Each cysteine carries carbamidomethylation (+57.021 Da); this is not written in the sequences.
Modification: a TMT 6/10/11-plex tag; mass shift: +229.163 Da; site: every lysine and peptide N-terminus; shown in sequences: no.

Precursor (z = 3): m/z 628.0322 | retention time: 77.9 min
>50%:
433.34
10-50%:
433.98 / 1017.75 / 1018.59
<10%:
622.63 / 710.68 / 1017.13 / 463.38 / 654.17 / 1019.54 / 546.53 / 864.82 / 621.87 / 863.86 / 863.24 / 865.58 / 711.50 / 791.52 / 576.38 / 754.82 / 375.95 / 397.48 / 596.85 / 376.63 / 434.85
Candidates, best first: {"KYDPETNLSK": "99%"}
Modified residues: only the fixed ones; Formula: C76[13C]12H143N16[15N]3O25; Theoretical neutral mass: 1881.0816 Da; Precursor error: -3.6 ppm; Explained intensity: 68%; Backbone bonds with an ion: 4 of 9; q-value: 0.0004; From protein: Dynein axonemal heavy chain 8 (DNAH8, A0A671YVZ2); Position in protein: 1988-1997; Species: Sparus aurata; Order not fixed by the main ion series: K1-D3, P4-E5, T6-N7, S9-K10
Annotation:
433.34 b3++
1017.75 y7
1018.59 y7 isotope
710.68 b8++
463.38 y2
654.17 b7++
546.53 b5++
791.52 y5

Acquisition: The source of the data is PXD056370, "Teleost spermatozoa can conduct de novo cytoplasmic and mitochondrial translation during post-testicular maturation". Sampled organism(s): Sparus aurata. Proteins were digested with trypsin. The peptide ions were fragmented by CID. The fragment scans are low resolution (about ±0.5 m/z).